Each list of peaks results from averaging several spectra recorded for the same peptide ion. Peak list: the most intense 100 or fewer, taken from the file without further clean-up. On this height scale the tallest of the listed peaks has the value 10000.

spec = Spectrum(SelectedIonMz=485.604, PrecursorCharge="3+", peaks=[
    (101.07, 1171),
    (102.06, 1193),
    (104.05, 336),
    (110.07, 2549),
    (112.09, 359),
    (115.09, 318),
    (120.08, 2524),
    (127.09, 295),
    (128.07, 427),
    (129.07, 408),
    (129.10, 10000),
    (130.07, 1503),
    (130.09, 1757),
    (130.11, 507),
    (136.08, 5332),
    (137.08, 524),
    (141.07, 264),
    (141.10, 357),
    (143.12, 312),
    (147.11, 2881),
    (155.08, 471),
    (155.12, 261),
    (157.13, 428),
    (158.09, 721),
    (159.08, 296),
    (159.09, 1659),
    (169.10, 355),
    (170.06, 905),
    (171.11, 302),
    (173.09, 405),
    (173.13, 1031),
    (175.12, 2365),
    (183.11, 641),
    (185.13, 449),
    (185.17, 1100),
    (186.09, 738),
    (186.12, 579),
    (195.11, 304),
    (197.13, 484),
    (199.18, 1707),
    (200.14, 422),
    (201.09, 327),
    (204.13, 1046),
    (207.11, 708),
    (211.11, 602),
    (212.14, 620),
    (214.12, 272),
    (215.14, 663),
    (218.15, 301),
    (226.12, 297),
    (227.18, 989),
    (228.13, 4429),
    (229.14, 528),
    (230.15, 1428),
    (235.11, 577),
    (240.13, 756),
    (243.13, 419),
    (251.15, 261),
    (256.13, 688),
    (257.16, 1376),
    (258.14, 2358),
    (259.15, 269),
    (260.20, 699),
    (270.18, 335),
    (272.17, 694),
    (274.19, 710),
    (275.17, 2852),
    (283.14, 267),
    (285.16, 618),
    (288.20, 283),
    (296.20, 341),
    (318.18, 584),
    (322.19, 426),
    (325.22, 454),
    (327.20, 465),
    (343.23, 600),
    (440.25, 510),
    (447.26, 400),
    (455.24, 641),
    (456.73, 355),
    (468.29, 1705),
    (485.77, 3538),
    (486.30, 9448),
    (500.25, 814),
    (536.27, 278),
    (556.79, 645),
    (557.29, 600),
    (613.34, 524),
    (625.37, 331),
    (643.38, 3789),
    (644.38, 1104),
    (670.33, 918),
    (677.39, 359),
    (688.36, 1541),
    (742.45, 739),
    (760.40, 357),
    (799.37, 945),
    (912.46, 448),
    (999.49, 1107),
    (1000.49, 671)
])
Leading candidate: TKLLSLENTHNGK
Certainty: secure
PTMs: none
Elemental formula: C62H107N19O21
Matched intensity: 29%
Source protein: Low specificity L-threonine aldolase (ltaE, P75823)
Position in protein: 130-142
Taxon: Escherichia coli
Residues the ladder does not order: T1-K2, N8-T9
Peak assignments: 147.11 y1, 204.13 y2, 318.18 y3, 455.24 y4, 670.33 y6, 799.37 y7, 912.46 y8, 456.73 y8^2, 999.49 y9, 500.25 y9^2, 556.79 y10^2, 613.34 y11^2, 230.15 b2, 343.23 b3, 129.10 y1-H2O, 130.09 y1-NH3, 186.12 y2-H2O, 212.14 b2-H2O, 325.22 b3-H2O, 102.06 imm E, 110.07 imm H, 130.11 y1-H2O 13C, 557.29 y10^2 13C, 1000.49 y9 13C

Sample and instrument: Sample source (organism): Escherichia coli. The fragments were produced by HCD.